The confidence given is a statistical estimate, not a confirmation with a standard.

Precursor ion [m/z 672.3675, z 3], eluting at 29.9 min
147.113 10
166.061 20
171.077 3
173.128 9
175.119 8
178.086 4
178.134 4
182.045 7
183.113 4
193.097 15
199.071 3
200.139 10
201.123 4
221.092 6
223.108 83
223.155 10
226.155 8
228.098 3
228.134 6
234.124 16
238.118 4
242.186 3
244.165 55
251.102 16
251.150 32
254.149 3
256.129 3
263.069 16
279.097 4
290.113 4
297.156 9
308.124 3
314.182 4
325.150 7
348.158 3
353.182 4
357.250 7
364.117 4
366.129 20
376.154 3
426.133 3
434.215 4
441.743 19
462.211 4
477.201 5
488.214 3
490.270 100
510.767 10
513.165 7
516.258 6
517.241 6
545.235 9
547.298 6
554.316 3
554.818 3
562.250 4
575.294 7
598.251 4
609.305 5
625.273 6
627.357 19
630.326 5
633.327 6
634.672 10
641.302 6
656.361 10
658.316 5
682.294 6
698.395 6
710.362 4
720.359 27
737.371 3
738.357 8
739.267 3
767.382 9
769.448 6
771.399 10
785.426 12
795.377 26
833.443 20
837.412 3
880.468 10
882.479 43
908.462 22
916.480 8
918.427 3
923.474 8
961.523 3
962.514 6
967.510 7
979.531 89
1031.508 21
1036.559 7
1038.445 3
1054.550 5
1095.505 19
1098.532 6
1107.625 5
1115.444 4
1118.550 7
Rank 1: IHGN[Ammonia-loss]GLYGLKPPSAPLNAGR, 70%
Matched peaks: y10++ 490.270 | y10 979.531 | y9 882.479 | b2 251.150 | b8 795.377 | b9 908.462 | y6 627.357 | y9++ 441.743 | YG-CO internal 193.097 | y8 785.426 | y19+++ 634.672 | a2 223.155 | a9 880.468 | LN-CO internal 200.139 | a8 767.382 | KP internal 226.155 | y1 175.119 | b7 738.357 | b10 1036.559 | GN[Ammonia-loss]GL internal 325.150 | b6 575.294 | LN internal 228.134 | y10-NH3 962.514 | y7 698.395 | YG internal 221.092 | a6 547.298 | y11 1107.625 | a7 710.362 | a5 434.215 | PPSA internal 353.182 | b5 462.211 | PSA-H2O internal 238.118 | y6++ 314.182 | y11++ iso1 554.818 | LK internal 242.186 | y11++ 554.316 | PSA internal 256.129 | y10-H2O 961.523

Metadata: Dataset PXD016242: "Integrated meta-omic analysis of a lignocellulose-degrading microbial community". Conditions of this sample: organism: SEM1b microbial consortium (Ruminiclostridium thermocellum, Coprothermobacter proteolyticus, Methanothermobacter thermautotrophicus and others); material: cells from culture; medium: spruce cellulose medium; time: 23 h. The protease here was trypsin. MS/MS on Q Exactive, fragmentation by HCD.